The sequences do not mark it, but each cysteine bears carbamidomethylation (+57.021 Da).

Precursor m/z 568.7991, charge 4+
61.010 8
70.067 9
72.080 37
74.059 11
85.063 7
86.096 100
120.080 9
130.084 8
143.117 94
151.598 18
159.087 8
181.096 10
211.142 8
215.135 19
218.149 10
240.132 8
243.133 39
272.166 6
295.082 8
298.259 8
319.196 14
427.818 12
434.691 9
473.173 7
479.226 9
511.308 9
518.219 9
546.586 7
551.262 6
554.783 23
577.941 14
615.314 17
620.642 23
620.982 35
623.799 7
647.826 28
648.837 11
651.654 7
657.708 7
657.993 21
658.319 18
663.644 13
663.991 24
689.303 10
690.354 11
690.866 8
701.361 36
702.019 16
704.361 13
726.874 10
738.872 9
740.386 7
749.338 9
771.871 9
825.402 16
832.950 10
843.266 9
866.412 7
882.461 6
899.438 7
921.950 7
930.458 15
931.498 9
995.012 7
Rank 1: unidentified
Measured neutral mass: 2271.167 Da

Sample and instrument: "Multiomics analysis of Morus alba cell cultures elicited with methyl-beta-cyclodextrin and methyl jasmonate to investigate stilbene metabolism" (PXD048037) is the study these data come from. The specimen is from Morus alba. The sample: material: suspension culture cells; extract: total protein, phenol extraction, tryptic digest; treatment: control (unelicited); time: 24 h. The peptides come from proteins digested with trypsin. Measured on 6550 iFunnel Q-TOF LC/MS (CID).